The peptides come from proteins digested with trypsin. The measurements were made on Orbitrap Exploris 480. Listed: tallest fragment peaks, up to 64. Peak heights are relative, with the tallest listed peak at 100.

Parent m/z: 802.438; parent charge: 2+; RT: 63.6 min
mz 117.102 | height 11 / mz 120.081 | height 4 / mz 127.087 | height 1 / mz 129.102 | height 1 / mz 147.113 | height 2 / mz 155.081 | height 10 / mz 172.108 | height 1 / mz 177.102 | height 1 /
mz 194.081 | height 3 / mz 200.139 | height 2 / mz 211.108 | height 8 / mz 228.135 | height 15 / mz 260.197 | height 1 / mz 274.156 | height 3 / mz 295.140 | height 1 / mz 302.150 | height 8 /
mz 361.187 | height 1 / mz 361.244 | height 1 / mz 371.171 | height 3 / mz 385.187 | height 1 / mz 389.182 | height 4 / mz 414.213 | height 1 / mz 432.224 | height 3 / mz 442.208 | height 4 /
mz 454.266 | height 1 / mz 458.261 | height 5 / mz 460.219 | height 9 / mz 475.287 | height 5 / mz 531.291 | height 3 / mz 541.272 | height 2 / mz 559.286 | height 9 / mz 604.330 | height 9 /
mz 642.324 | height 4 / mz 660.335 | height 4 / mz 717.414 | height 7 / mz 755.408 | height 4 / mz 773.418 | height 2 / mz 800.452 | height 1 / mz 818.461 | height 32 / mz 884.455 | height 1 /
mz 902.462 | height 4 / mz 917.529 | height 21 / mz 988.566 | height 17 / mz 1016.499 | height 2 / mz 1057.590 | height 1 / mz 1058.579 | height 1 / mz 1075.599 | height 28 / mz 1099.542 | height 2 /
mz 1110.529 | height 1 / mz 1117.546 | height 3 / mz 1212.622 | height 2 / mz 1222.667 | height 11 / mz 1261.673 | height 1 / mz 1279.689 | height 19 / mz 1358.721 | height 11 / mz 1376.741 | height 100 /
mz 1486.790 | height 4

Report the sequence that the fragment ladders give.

Precursor (2+) at m/z 802.438: neutral mass 1602.861 Da.

From the C-terminus, the y series, with water plus one proton (19.018) as its origin:
y1 147.113: +128.095 = K
y2 260.197: +113.084 = L/I
y3 361.244: +101.047 = T
y4 475.287: +114.043 = N
y5 604.330: +129.043 = E
y6 717.414: +113.084 = L/I
y7 818.461: +101.047 = T
y8 917.529: +99.068 = V
y9 988.566: +71.037 = A
y10 1075.599: +87.033 = S
y11 1222.667: +147.068 = F
y12 1279.689: +57.022 = G
y13 1376.741: +97.052 = P
The last y ion falls 227.13 short of MH+, which corresponds to possibly A + R, or L/I + N, or Q + V

From these steps alone: <227.13>PGFSAVTLENTLK. L = Leu or Ile.

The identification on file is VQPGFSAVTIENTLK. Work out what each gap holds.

227.13 Da is VQ, whose residues add up to 227.127.
Total: 1602.862 Da calculated, 1602.861 Da from the precursor.

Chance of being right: 0.99
Fragment ions: y1 at 147.113, y2 at 260.197, y3 at 361.244, y4 at 475.287, y5 at 604.330, y6 at 717.414, y7 at 818.461, y8 at 917.529, y9 at 988.566, y10 at 1075.599, y11 at 1222.667, y12 at 1279.689, y13 at 1376.741, b2 at 228.135, y1-18 at 129.102, y4-17 at 458.261, y7-18 at 800.452, y10-18 at 1057.590, y10-17 at 1058.579, y12-18 at 1261.673, y13-18 at 1358.721, y14-18 at 1486.790, b2-17 at 211.108, a2 at 200.139, int. PG-28 at 127.087, int. PG at 155.081, int. PGF at 302.150, int. PGFS at 389.182, int. PGFSA at 460.219, int. PGFSAV at 559.286, imm(F) at 120.081